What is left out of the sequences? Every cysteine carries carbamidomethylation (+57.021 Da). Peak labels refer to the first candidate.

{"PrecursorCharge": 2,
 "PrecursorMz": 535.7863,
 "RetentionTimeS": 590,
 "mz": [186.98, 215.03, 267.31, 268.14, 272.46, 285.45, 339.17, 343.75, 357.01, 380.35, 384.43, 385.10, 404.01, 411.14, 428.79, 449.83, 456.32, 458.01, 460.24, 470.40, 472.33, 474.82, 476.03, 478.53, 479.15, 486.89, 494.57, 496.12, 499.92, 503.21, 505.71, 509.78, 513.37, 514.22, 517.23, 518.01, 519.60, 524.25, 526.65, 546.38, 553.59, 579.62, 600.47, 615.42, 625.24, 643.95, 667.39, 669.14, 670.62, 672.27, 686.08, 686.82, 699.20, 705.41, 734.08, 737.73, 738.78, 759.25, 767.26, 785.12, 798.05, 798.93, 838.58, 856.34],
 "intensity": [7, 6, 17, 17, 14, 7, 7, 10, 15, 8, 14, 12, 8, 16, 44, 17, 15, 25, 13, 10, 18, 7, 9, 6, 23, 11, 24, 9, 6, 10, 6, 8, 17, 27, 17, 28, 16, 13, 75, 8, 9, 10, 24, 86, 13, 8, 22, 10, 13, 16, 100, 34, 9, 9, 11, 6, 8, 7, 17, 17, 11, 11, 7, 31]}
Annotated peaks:
514.22	y4
615.42	y5
686.08	y6
343.75	y6^2
785.12	y7
856.34	y8
428.79	y8^2
479.15	y9^2
215.03	b2
385.10	b4
456.32	b5
672.27	b7
759.25	b8
496.12	y4-H2O
767.26	y7-H2O
186.98	a2
526.65	prec-H2O^2
Best hit: LTAVATDSHR
Match probability: 99%
Next best: none close
Modifications: none; Molecular formula: C44H75N15O16; Mass error: +6.0 ppm; Intensity explained: 45%; From protein: Beta sliding clamp (C8U37_11353, A0A2T5IIJ4); Residues: 173-182; Taxon: Trichococcus patagoniensis; Measured neutral mass: 1069.558 Da

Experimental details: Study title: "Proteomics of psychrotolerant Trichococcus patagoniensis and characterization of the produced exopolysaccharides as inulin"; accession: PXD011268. The biological material was derived from Trichococcus patagoniensis. Sample details: strain: DSM 18806T; material: cells; treatment: growth at 0 °C; extract: French press lysate, in-gel tryptic digest; fraction: gel slice c. Protein digestion was performed with trypsin. Tandem mass spectra were obtained on LTQ Orbitrap by means of CID fragmentation. Expect fragment mass errors of up to 0.5 m/z.